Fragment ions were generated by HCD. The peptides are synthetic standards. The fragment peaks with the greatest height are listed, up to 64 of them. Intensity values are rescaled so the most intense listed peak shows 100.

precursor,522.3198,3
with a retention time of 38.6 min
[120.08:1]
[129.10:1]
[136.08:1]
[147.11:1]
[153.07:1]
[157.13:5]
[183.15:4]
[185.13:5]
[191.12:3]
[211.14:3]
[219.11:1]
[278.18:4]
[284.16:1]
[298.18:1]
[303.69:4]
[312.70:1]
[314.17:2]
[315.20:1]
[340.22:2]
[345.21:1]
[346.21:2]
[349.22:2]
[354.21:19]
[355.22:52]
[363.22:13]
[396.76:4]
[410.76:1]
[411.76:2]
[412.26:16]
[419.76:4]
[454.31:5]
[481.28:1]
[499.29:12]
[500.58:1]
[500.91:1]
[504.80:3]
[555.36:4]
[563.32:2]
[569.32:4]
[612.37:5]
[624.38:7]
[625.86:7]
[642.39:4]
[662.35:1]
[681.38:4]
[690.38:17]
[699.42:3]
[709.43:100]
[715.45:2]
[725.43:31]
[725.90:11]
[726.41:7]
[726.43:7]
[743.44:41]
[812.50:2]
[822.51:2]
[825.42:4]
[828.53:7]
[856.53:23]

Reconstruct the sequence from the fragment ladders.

A precursor at m/z 522.3198 with charge 3+ means a neutral mass of 1563.938 Da.

Take water plus a proton (19.018) as the start and read the y series from the C-terminus:
y1 147.11: +128.09 = K
y3 315.20: +168.09 = tentatively A + P, order unknown
y4 412.26: +97.06 = P
y5 499.29: +87.03 = S
y6 612.37: +113.08 = L/I
y7 709.43: +97.06 = P
y8 822.51: +113.08 = L/I
How far from the last y ion to MH+? 742.43 = a gap that this step does not resolve

b series from the N-terminal end, starting value H+ (1.007):
b? 454.31: +453.30 = a gap that this step does not resolve
b? 555.36: +101.05 = T
b? 642.39: +87.03 = S
b? 743.44: +101.05 = T
b? 856.53: +113.09 = L/I

Putting the steps together: <453.30>TSTLPLSP<168.09>K. This is not a full sequence. L stands for leucine or isoleucine, which have the same mass.

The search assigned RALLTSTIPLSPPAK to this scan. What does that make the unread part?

The gap of 453.30 is RALL, calculated 453.306.
The gap of 168.09 is PA, calculated 168.090.
Its calculated mass is 1563.935 Da, and the precursor gives 1563.938.

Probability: 99%
Fragment annotation: 147.11 is y1+ +K, 315.20 is y3+ +PA, 412.26 is y4+ +P, 499.29 is y5+ +S, 612.37 is y6+ +L, 709.43 is y7+ +P, 355.22 is y7++, 822.51 is y8+ +I, 411.76 is y8++, 454.31 is b4+, 555.36 is b5+ +T, 278.18 is b5++, 642.39 is b6+ +S, 743.44 is b7+ +T, 856.53 is b8+ +I, 129.10 is y1-H2O+, 298.18 is y3-NH3+, 481.28 is y5-H2O+, 346.21 is y7-H2O++, 624.38 is b6-H2O+, 312.70 is b6-H2O++, 725.43 is b7-H2O+, 726.41 is b7-NH3+, 363.22 is b7-H2O++, 419.76 is b8-H2O++, 715.45 is a7+, 828.53 is a8+, 157.13 is int(AL-CO), 183.15 is int(IP-CO), 185.13 is int(AL), 211.14 is int(IP), 563.32 is int(PLSPPA)